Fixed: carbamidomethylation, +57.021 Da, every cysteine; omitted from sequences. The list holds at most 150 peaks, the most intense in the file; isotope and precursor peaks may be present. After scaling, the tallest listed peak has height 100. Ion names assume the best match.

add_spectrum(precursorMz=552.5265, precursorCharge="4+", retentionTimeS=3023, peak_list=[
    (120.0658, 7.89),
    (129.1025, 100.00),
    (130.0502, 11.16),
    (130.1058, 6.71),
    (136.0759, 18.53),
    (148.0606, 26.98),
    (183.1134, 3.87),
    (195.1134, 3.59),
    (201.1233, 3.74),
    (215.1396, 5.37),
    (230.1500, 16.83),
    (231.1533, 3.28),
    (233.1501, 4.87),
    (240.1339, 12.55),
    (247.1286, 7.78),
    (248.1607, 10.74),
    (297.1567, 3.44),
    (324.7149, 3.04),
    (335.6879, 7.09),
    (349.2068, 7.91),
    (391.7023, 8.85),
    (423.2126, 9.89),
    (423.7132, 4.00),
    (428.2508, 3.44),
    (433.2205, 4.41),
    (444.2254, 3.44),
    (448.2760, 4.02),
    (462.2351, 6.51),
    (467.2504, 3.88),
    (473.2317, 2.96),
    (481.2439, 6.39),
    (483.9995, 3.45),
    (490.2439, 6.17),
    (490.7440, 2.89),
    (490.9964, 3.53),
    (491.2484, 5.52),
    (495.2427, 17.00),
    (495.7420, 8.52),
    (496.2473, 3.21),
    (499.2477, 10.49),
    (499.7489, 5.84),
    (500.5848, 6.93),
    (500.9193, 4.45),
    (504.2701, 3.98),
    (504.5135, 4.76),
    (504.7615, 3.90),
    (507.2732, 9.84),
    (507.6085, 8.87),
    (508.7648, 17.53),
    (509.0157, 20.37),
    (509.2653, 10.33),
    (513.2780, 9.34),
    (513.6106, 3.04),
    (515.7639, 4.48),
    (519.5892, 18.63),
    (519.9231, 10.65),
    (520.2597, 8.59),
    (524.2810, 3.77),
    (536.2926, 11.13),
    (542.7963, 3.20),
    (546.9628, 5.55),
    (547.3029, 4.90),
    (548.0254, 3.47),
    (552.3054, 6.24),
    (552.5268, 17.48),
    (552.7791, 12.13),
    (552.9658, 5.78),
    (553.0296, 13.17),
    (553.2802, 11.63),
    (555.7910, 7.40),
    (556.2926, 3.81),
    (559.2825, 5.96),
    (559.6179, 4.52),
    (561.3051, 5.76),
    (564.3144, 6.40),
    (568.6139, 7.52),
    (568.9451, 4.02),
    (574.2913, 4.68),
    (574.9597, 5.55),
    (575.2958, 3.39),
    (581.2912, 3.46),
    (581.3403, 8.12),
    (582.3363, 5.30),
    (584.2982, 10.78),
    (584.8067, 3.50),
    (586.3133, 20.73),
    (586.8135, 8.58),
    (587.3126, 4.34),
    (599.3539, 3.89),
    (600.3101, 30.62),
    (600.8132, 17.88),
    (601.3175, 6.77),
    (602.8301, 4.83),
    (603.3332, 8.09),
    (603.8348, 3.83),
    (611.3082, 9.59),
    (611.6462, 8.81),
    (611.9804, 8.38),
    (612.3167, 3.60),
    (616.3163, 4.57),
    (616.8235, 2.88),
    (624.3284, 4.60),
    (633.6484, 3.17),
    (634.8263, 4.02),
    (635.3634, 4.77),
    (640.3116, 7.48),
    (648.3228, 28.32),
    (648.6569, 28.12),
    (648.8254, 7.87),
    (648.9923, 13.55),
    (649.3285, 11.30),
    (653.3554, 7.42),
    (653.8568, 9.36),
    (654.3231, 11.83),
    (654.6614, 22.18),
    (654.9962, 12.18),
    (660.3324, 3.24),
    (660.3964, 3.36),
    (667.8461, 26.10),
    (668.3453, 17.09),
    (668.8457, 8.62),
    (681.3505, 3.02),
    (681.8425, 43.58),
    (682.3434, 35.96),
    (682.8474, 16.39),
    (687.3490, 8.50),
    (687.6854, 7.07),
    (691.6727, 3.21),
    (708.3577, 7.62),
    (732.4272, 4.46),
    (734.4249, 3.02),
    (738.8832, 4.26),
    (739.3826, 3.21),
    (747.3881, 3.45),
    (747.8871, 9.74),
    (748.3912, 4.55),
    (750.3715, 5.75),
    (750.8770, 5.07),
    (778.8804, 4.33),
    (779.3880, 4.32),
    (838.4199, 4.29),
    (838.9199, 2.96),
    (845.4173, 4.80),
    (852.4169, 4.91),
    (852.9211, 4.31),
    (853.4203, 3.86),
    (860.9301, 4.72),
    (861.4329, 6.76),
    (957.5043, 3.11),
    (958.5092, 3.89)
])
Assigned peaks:
mz,ion
148.0606,y1 +E
247.1286,y2 +V
504.2701,y4 +KE
708.3577,y6 +GF
845.4173,y7 +H
423.2126,y7++
660.3324,y11++
495.2427,b9++
600.3101,b11++ +PL
681.8425,b12++ +Y
750.3715,b13++ +H
500.5848,b13+++
778.8804,b14++ +G
519.5892,b14+++
852.4169,b15++ +F
568.6139,b15+++
611.3082,b16+++ +K
654.3231,b17+++ +E
687.3490,b18+++ +V
130.0502,y1-H2O
548.0254,precursor-H2O++++
552.5268,precursor++++
462.2351,int GFKE
136.0759,immonium Y
423.7132,y7++ iso1
495.7420,b9++ iso1
496.2473,b9++ iso2
500.9193,b13+++ iso1
519.9231,b14+++ iso1
520.2597,b14+++ iso2
552.7791,precursor++++ iso1
553.0296,precursor++++ iso2
553.2802,precursor++++ iso3
568.9451,b15+++ iso1
600.8132,b11++ iso1
601.3175,b11++ iso2
611.6462,b16+++ iso1
611.9804,b16+++ iso2
612.3167,b16+++ iso3
654.6614,b17+++ iso1
654.9962,b17+++ iso2
682.3434,b12++ iso1
682.8474,b12++ iso2
687.6854,b18+++ iso1
750.8770,b13++ iso1
779.3880,b14++ iso1
852.9211,b15++ iso1
853.4203,b15++ iso2
Proposed peptide: DSNSRRATTPLYHGFKEVE - firm, 99%
Elemental formula: C95H147N29O32 | Theoretical neutral mass: 2206.0767 Da | Precursor error: +0.1 ppm | Bonds covered: 10 of 18 | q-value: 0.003 | Observed mass: 2206.077 Da | Cleavage: one end was not made by the enzyme | Residues the ladder does not order: D1-T8, P10-L11

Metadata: The protein sample was treated with Asp-N for digestion. Instrument used: Orbitrap Exploris 480. Fragmentation used: HCD.